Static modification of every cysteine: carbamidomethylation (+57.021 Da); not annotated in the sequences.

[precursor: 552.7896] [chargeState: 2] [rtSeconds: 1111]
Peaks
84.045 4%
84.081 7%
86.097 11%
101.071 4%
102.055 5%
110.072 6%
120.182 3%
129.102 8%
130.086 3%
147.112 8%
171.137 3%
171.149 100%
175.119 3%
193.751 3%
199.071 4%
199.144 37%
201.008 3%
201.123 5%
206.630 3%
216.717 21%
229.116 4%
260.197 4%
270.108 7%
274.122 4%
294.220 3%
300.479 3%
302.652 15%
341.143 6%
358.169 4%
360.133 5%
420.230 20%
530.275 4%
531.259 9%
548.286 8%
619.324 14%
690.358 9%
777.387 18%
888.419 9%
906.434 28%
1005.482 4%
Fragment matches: 171.149 [a2+], 199.144 [b2+], 906.434 [y8+], 420.230 [y3+], 777.387 [y7+], 619.324 [y5+], 86.097 [immonium L/I], 888.419 [y8-H2O+], 531.259 [y4-NH3+], 690.358 [y6+], 548.286 [y4+], 147.112 [y1+], 129.102 [y1-H2O+], 84.081 [immonium K-NH3], 102.055 [immonium E], 201.123 [int(VE-CO)], 360.133 [int(AQC)], 260.197 [y2+], 101.071 [immonium Q], 274.122 [int(CL)], 229.116 [int(VE)], 530.275 [y4-H2O+], 358.169 [int(SAAQ)], 84.045 [immonium E-H2O], 130.086 [y1-NH3+]
Peptide: VVESAAQCLK, probability 99%
Modifications: only the fixed ones; Elemental formula: C46H81N13O16S; Error: +0.1 ppm; Cleavages seen: 8 of 9; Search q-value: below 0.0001; Neutral mass: 1103.565 Da; Residues the ladder does not order: none

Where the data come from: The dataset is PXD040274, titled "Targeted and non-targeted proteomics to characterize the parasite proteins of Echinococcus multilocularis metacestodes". Species: Echinococcus multilocularis. Recorded for this sample: material: metacestode vesicle tissue; method: nanoLC C18, Q Exactive, data-dependent label-free. The digesting enzyme was trypsin. The fragments were produced by HCD.